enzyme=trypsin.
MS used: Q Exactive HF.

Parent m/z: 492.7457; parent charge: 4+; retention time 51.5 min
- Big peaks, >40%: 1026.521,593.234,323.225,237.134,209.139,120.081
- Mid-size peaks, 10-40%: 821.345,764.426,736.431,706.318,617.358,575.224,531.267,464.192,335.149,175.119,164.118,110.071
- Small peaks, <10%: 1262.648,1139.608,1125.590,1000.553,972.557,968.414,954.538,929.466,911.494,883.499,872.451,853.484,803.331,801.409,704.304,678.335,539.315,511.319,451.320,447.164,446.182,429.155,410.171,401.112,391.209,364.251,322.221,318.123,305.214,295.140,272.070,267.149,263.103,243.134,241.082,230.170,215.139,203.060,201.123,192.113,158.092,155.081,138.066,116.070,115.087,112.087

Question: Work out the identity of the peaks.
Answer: 175.119 (y1 +R), 335.149 (y2 +C[+57.0215]), 464.192 (y3 +E), 593.234 (y4 +E), 706.318 (y5 +I), 821.345 (y6 +D), 968.414 (y7 +F), 853.484 (b6), 1000.553 (b7 +F), 1262.648 (b9 +FD), 158.092 (y1-NH3), 318.123 (y2-NH3), 446.182 (y3-H2O), 447.164 (y3-NH3), 575.224 (y4-H2O), 803.331 (y6-H2O), 972.557 (a7), 155.081 (int. PG), 215.139 (int. IE-CO), 243.134 (int. IE), 263.103 (int. FD), 410.171 (int. FFD), 110.071 (imm. H), 112.087 (imm. R-NH3), 120.081 (imm. F), 305.214 (tag ion)

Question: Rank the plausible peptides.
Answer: [+304.2071]-HVPGASFFDIEEC[+57.0215]R [0.99]

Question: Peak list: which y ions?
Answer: y1, y2, y3, y4, y5, y6 and y7.

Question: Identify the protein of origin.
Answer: Thiosulfate sulfurtransferase (Tst, P24329), residues 52 to 65.